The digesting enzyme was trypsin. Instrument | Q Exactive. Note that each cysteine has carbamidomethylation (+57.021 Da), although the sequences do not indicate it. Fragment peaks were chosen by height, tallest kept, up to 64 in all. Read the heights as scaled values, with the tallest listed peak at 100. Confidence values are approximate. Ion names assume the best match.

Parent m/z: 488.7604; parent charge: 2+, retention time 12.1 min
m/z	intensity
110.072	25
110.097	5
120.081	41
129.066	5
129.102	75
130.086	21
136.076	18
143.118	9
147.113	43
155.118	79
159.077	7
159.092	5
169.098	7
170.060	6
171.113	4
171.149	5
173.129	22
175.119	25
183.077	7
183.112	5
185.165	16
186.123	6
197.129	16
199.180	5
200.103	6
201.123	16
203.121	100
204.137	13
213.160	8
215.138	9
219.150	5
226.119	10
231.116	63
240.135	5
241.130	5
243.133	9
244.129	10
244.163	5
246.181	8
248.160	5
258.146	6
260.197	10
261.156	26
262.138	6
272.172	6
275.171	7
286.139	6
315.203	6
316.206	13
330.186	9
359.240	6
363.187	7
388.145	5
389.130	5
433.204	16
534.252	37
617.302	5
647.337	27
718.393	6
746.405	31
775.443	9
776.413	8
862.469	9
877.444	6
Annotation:
mz,ion
129.10,y1-H2O
130.09,y1-NH3
147.11,y1
203.12,a2
231.12,b2
244.13,y2-NH3
261.16,y2
330.19,b3
388.15,internal TGDN
433.20,y4
534.25,y5
647.34,y6
746.41,y7
877.44,y8
Sequences that fit:
  VMVITGDNK (firm, 99%)
Modified residues: none; Elemental formula: C41H73N11O14S; Theoretical neutral mass: 975.5059 Da; Intensity explained: 47%; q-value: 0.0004; Measured neutral mass: 975.506 Da